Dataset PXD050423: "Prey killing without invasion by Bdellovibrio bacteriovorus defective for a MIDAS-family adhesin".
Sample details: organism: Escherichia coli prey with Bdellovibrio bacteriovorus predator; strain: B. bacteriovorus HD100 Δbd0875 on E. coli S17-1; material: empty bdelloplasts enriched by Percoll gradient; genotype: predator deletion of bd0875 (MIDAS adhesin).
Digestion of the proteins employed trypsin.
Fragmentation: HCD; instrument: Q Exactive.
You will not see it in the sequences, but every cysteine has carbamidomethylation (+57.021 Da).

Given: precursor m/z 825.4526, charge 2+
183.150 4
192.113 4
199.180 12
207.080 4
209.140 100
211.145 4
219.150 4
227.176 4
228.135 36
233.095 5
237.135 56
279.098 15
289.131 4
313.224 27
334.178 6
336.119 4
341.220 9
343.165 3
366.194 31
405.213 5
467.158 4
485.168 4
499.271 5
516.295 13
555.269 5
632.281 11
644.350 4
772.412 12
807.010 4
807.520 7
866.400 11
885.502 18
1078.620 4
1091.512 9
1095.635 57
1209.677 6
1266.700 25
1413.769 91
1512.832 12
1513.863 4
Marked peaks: 516.295 [y4]; 644.350 [y5 +Q]; 772.412 [y6 +Q]; 885.502 [y7 +I]; 1095.635 [y9 +PL]; 1209.677 [y10 +N]; 1266.700 [y11 +G]; 1413.769 [y12 +F]; 1512.832 [y13 +V]; 237.135 [b2 +HV]; 555.269 [b5 +FGN]; 289.131 [y2-NH3]; 499.271 [y4-NH3]; 1078.620 [y9-NH3]; 366.194 [b3-H2O]; 209.140 [a2]; 183.150 [PL-CO internal]; 199.180 [LI-CO internal]; 211.145 [PL internal]; 227.176 [LI internal]
Possible identities: {"HVFGNPLIQQPLMR": "99%"}
Mods: none
Theoretical neutral mass: 1648.8872 Da
Error: +2.1 ppm
Cleavages seen: 9 of 13
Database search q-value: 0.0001
Order not fixed by the main ion series: P6-L7, P11-R14